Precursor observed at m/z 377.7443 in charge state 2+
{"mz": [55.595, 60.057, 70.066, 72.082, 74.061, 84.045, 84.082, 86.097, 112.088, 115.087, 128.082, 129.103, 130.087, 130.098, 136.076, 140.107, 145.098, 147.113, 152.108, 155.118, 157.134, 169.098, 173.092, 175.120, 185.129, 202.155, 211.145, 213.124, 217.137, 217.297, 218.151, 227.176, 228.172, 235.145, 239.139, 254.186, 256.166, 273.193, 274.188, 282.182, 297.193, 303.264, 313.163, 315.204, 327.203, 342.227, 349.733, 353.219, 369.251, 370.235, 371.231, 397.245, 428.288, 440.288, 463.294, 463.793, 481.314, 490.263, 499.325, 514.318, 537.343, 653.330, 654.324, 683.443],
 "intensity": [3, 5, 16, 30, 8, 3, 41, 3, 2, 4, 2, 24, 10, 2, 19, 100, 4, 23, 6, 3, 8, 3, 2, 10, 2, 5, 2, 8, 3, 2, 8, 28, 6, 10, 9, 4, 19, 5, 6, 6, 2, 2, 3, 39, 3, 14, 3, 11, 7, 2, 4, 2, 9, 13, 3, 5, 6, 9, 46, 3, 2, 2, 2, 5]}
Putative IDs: {"LAAK[Propionyl]APK": 0.75, "LAAK[Propionyl]PAK": 0.10}
The peaks leave doubt about the order of one residue pair.
Assignments, assuming the first: immonium P = 70.07; immonium K-NH3 = 84.08; immonium L/I = 86.10; y1-H2O = 129.10; y1-NH3 = 130.09; y1 = 147.11; a2 = 157.13; b2 = 185.13; a3 = 228.17; b3 = 256.17; y3-H2O = 297.19; y3 = 315.20; int. AAK[Propionyl] = 327.20; int. K[Propionyl]AP = 353.22; b4 = 440.29; y4-H2O = 481.31; y4 = 499.33

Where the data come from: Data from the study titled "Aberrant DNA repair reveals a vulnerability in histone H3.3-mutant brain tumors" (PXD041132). Species sampled: Homo sapiens. Sample details: strain: U2OS; material: cells (histone gel bands from total extract). Proteins were cut into peptides with trypsin. Instrument = Q Exactive HF; fragmentation = HCD.